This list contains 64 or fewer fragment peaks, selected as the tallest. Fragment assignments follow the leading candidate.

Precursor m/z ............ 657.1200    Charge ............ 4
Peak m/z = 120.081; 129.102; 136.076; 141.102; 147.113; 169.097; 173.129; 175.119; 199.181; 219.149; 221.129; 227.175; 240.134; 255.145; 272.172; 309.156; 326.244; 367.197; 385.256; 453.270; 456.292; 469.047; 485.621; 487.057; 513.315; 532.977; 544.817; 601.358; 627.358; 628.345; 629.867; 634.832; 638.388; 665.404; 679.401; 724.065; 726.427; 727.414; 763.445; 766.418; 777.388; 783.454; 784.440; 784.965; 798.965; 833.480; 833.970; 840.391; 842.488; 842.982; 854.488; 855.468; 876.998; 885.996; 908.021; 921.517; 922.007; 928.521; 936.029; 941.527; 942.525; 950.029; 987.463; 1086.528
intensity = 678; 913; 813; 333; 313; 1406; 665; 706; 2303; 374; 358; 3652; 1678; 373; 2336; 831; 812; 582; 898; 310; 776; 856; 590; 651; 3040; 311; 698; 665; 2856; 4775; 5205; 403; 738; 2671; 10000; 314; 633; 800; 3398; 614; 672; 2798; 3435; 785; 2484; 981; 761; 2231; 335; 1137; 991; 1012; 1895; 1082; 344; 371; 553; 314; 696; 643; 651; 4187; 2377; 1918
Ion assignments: y1 +R 175.119, y2 +P 272.172, y3 +L 385.256, y4 +A 456.292, y5 +G 513.315, y6 +N(deam) 628.345, y7 +V 727.414, y8 +G 784.440, y9 +A 855.468, y14++ 634.832, b9++ 544.817, b10++ +L 601.358, b11++ +G 629.867, b12++ +V 679.401, b12+++ 453.270, b13+++ +P 485.621, b14++ +A 763.445, b15++ +A 798.965, b15+++ 532.977, b16++ +S 842.488, b17++ +S 885.996, b18++ +A 921.517, b19++ +G 950.029, b22+++ +VN(deam)G 724.065, y2-NH3 255.145, b16-H2O++ 833.480, b16-NH3++ 833.970, b17-H2O++ 876.998, PA-CO internal 141.102, PA internal 169.097, IL-CO internal 199.181, IL internal 227.175, PAA internal 240.134, immonium Y 136.076
Candidate peptides:
* RRSEILLGYLGVPAASSAGVN(deam)GALPR | 80%
* RRSEILLGYLGVPAASSAGVNGALPR selected as M+1 | 20%
Source protein: Mitoguardin 2 (MIGA2, Q7L4E1) | Location: 559-584 | Taxon: Homo sapiens | Precursor neutral mass: 2624.451 Da

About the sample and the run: The sample comes from Homo sapiens. The proteins underwent trypsin digestion. Fragmentation method: HCD.